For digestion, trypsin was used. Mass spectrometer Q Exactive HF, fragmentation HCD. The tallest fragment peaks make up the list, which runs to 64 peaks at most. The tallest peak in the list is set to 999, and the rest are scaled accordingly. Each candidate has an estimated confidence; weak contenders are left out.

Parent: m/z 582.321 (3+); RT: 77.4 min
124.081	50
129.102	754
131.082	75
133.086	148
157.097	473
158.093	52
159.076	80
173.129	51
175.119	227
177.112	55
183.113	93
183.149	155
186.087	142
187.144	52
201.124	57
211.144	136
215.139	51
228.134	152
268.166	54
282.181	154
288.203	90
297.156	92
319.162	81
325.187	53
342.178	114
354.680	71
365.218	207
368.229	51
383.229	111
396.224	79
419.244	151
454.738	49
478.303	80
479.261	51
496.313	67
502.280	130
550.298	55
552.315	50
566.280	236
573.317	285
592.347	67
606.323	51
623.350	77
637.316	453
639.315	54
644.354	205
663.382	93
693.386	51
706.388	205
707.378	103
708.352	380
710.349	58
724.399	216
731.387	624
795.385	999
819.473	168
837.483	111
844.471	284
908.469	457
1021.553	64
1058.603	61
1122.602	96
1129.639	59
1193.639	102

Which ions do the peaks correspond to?
y1 +R (175.119), y2 +L (288.203), y3 +M (419.244), y4 +M[Oxidation] (566.280), y5 +A (637.316), y5^2+ (319.162), y6 +A (708.352), y6^2+ (354.680), y7 +S (795.385), y8 +L (908.469), y8^2+ (454.738), y9 +I (1021.553), y10 +T (1122.602), y11 +A (1193.639), y16^2+ (844.471), b2 +GV (157.097), b3 +A (228.134), b4 +N (342.178), b6 +PL (552.315), b7 +A (623.350), b8 +T (724.399), b9 +I (837.483), y1-NH3 (158.093), y5-CH4SO (573.317), y6-CH4SO (644.354), y7-CH4SO (731.387), y9-H2O^2+ (502.280), y10-CH4SO (1058.603), y11-CH4SO (1129.639), y13-H2O^2+ (693.386), b7-NH3 (606.323), b8-H2O (706.388), b8-NH3 (707.378), b9-H2O (819.473), a2 (129.102), internal-SA-CO (131.082), internal-SA (159.076), internal-LS-CO (173.129), internal-LS-H2O (183.113), internal-PL-CO (183.149), internal-AN (186.087), internal-TI-CO (187.144), internal-LS (201.124), internal-PL (211.144), internal-TI (215.139), internal-PLA (282.181), internal-NPL (325.187), internal-PLAT (383.229), internal-ANPL (396.224), internal-PLATI (496.313)

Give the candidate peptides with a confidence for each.
GVANPLATILSAAM[Oxidation]MLR (prob. 0.95)